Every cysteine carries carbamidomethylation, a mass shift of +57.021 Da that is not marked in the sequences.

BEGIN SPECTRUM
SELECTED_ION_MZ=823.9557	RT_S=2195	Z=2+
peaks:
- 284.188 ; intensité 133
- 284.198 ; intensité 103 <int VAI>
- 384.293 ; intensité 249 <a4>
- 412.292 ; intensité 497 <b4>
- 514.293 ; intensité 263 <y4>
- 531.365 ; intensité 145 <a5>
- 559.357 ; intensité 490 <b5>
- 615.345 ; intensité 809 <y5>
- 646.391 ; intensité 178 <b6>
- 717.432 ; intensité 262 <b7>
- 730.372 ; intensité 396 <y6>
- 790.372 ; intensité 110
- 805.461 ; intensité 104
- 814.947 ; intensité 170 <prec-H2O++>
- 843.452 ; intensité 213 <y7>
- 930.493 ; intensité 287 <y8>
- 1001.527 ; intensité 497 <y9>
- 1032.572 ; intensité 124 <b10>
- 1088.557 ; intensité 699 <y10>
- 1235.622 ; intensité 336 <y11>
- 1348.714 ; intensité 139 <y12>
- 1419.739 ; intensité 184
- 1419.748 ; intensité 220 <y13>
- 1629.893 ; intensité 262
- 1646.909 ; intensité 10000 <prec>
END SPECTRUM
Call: KVAIFSASIDTPIER, 50%; or KVALFSASIDTPIER, 50%
Leucine and isoleucine cannot be told apart here.
Neutral mass: 1645.897 Da

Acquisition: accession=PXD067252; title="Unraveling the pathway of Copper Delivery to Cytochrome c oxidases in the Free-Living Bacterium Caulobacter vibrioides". Species sampled: Caulobacter vibrioides NA1000. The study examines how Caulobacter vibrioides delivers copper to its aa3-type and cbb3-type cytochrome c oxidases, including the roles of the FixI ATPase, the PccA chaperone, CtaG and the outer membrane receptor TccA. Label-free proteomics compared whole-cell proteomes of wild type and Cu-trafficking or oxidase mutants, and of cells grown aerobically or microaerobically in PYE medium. Experimental condition: strain: NA1000; material: whole cells. Proteolysis was carried out with trypsin. The mass spectrometer used for acquisition was timsTOF Pro.